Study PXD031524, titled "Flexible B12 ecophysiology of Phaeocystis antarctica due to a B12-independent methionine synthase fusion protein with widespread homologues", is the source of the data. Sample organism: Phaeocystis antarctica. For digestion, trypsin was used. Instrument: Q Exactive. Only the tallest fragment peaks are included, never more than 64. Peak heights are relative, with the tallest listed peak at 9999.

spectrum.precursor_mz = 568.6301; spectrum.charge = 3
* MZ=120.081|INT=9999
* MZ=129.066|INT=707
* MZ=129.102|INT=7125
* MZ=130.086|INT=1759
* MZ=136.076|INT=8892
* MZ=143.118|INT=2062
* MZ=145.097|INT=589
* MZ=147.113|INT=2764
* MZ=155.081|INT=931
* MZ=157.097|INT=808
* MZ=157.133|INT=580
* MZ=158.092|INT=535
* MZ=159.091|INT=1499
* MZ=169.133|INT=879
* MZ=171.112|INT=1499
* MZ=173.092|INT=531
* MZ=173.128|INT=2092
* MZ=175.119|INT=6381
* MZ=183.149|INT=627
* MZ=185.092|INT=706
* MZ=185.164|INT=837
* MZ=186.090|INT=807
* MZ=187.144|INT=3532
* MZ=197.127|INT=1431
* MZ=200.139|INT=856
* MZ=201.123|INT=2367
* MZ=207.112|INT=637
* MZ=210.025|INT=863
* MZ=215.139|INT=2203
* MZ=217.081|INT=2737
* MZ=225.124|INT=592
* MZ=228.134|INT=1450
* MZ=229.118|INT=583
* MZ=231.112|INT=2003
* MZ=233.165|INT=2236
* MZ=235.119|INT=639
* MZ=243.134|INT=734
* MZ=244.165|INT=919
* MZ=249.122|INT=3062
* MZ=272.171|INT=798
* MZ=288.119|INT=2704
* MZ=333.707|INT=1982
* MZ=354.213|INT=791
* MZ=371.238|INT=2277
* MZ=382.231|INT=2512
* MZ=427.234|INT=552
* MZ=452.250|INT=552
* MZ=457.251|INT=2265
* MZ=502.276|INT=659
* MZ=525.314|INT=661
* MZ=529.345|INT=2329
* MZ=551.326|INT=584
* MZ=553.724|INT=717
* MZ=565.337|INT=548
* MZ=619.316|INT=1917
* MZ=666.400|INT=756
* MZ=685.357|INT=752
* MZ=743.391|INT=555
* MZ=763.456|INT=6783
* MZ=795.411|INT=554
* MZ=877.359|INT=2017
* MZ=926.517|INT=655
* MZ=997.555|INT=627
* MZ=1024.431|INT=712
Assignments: 175.119 [y1+ +R], 529.345 [y5+], 666.400 [y6+ +H], 333.707 [y6++], 763.456 [y7+ +P], 382.231 [y7++], 926.517 [y8+ +Y], 997.555 [y9+ +A], 158.092 [y1-NH3+], 249.122 [a2+], 288.119 [int TDA], 120.081 [immonium F], 136.076 [immonium Y]
Suggested sequence: EFTITDAYPHAIGIR, highly likely
Modifications: none | Formula: C78H118N20O23 | Calculated mass: 1702.8679 Da | Precursor mass error: +0.4 ppm | Share of listed intensity explained: 41% | Bonds covered: 6 of 14 | Protein match: Uncharacterized protein (PANT1444_LOCUS8815, A0A7S0EL18) | Observed mass: 1702.868 Da